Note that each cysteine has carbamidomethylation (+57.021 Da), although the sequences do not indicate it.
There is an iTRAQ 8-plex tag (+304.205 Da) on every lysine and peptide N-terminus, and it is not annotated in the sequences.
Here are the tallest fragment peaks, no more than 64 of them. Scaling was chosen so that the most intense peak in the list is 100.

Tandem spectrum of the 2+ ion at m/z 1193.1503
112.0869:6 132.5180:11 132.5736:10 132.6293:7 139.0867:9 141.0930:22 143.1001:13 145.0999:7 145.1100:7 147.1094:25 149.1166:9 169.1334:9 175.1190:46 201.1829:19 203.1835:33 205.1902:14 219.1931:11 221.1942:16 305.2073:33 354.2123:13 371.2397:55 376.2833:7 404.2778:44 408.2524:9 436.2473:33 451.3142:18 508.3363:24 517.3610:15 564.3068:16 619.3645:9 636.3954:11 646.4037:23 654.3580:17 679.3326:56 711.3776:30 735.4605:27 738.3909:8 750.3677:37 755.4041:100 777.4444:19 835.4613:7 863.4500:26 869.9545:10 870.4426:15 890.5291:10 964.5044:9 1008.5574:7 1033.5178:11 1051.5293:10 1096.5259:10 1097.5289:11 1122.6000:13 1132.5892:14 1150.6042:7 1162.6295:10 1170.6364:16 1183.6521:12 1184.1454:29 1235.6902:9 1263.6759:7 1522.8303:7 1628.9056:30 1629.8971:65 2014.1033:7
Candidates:
* MQDAITSVINSADVQGK - 99%
Monoisotopic mass: 2384.2831 Da
Error: +1.2 ppm
Explained intensity: 35%
Cleavages seen: 14 of 16
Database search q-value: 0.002
From protein: Allophycocyanin beta subunit (apcB, B0JRU8)
Measured neutral mass: 2384.286 Da
Order not shown by the fragments: S11-D13
Labelled peaks:
451.31: y1
508.34: y2
636.40: y3
735.46: y4
1008.56: y7
1122.60: y8
1235.69: y9
1522.83: y12
436.25: b1
564.31: b2
679.33: b3
750.37: b4
863.45: b5
964.50: b6
1051.53: b7
1150.60: b8
1263.68: b9
619.36: y3-NH3
1033.52: b7-H2O
1132.59: b8-H2O
408.25: a1
835.46: a5
1184.15: parent-H2O^2+
305.21: tag ion

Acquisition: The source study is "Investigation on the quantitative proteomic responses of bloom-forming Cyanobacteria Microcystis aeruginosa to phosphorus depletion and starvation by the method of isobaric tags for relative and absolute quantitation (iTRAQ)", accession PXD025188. Source species: Microcystis aeruginosa. For digestion, trypsin was used. Fragmentation was carried out by HCD, with Q Exactive HF as the instrument.